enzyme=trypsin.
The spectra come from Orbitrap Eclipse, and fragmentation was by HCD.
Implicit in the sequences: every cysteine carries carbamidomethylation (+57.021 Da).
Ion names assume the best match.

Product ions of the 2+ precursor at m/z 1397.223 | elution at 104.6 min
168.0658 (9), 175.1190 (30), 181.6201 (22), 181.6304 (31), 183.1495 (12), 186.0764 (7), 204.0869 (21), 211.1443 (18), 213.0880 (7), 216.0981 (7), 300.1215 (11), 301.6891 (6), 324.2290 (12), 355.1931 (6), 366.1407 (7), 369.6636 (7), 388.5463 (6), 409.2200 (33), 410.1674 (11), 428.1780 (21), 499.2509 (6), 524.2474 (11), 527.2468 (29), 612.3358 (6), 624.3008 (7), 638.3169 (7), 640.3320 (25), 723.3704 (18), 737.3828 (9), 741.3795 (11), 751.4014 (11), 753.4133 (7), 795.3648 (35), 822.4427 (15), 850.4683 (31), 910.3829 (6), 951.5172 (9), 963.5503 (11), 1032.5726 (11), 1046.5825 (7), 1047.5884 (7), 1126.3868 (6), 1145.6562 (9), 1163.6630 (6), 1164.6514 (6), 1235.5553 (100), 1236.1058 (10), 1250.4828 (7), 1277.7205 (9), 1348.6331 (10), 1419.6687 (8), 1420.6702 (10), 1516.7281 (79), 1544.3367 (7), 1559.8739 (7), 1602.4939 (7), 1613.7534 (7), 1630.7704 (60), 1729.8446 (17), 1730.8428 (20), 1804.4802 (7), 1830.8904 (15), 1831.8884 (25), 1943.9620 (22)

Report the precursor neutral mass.
Subtract 1.00728 from the m/z and multiply the result by 2: 2792.431 Da.

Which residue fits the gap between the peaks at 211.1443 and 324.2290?
Observed difference: 113.0847. Matching residue: leucine or isoleucine (L/I). Residue mass: 113.0841.

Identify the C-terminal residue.
That is arginine (R).

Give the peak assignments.
175.1190: y1
409.2200: y3
524.2474: y4
795.3648: y7
910.3829: y8
1235.5553: y11
1348.6331: y12
1419.6687: y13
1516.7281: y14
1630.7704: y15
1729.8446: y16
1830.8904: y17
1943.9620: y18
211.1443: b2
324.2290: b3
751.4014: b7
850.4683: b8
963.5503: b9
1163.6630: b11
1277.7205: b12
1613.7534: y15-17
1046.5825: b10-18
1145.6562: b11-18
183.1495: a2
213.0880: int. PD
216.0981: int. SQ
300.1215: int. PDS
428.1780: int. PDSQ
527.2468: int. PDSQV
638.3169: int. PIPDSQ
640.3320: int. PDSQVL
1047.5884: b10-18 M+1
1420.6702: y13 M+1
1730.8428: y16 M+1
1831.8884: y17 M+1

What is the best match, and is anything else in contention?
LPIPDSQVLTVNPALPVEDAAEDYAR (99%)

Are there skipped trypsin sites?
No missed cleavages.

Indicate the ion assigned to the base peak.
It is y11 at m/z 1235.5553: the last 11 residues (PVEDAAEDYAR), charge 1+.